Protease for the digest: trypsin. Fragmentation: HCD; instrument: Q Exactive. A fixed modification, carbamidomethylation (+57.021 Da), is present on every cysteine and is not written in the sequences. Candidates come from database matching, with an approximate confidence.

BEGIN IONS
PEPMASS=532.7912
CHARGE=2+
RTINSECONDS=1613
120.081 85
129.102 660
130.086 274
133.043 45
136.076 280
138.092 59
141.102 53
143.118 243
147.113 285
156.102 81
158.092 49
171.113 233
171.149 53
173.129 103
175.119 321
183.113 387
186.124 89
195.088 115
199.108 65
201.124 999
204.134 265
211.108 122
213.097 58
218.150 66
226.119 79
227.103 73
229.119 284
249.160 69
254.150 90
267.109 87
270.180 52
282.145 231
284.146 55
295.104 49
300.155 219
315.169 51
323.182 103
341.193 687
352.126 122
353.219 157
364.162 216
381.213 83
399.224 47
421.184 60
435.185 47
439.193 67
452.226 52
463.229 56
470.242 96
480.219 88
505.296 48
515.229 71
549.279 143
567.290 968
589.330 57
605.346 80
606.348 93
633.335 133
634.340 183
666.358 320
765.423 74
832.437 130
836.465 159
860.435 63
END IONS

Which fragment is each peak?
147.113 = y1; 204.134 = y2; 341.193 = y3; 567.290 = y5; 284.146 = y5++; 666.358 = y6; 765.423 = y7; 836.465 = y8; 229.119 = b2; 300.155 = b3; 399.224 = b4; 129.102 = y1-H2O; 130.086 = y1-NH3; 186.124 = y2-H2O; 323.182 = y3-H2O; 452.226 = y4-H2O; 549.279 = y5-H2O; 211.108 = b2-H2O; 282.145 = b3-H2O; 381.213 = b4-H2O; 201.124 = a2; 143.118 = int(VA-CO); 171.113 = int(VA); 195.088 = int(HG); 199.108 = int(PE-CO); 227.103 = int(PE); 267.109 = int(EH); 270.180 = int(VAV); 364.162 = int(PEH); 421.184 = int(PEHG); 463.229 = int(VPEH)

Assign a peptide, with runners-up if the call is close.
{"EVAVVPEHGK": 0.99}

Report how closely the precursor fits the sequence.
Referenced to the computed m/z of 532.7904, the error is +1.5 ppm.

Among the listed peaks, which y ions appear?
y1, y2, y3, y5, y6, y7 and y8.

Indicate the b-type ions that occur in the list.
b2, b3 and b4.

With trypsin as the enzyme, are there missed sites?
No, none.